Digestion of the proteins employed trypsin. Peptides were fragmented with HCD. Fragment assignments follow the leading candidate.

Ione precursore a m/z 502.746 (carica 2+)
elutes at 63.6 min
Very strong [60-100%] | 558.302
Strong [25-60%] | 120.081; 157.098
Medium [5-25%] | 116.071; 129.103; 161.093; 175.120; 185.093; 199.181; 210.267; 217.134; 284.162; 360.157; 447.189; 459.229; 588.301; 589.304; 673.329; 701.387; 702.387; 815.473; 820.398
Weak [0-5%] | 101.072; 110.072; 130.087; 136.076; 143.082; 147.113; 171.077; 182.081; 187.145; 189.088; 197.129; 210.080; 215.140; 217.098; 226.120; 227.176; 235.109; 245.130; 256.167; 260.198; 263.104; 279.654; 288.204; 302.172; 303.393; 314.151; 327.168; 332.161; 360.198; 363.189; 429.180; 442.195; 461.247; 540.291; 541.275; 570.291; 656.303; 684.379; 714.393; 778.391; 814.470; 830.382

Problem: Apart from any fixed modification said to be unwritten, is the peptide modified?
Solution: None.

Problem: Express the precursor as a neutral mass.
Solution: 1003.477 Da, calculated as (m/z − 1.00728) × 2.

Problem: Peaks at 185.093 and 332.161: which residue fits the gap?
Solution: Observed difference: 147.068. Matching residue: phenylalanine (F). Residue mass: 147.068.

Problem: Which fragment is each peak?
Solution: 175.120 y1 +R, 360.198 y3 +GQ, 461.247 y4 +T, 558.302 y5 +P, 279.654 y5++, 673.329 y6 +D, 820.398 y7 +F, 459.229 y8++ +P, 185.093 b2 +SP, 332.161 b3 +F, 447.189 b4 +D, 540.291 y5-H2O, 541.275 y5-NH3, 656.303 y6-NH3, 314.151 b3-H2O, 429.180 b4-H2O, 157.098 a2, 217.134 PF-CO internal, 235.109 FD-CO internal, 245.130 PF internal, 263.104 FD internal, 360.157 PFD internal, 101.072 imm Q, 120.081 imm F

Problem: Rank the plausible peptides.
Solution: SPFDPTGQR
P(correct): 99%
Looks chimeric with: STILPQTDK, charge 2, m/z 501.78; its peaks: 147.113 y1, 189.088 b2, 302.172 b3, 363.189 y3, 588.301 y5, 701.387 y6, 814.470 y7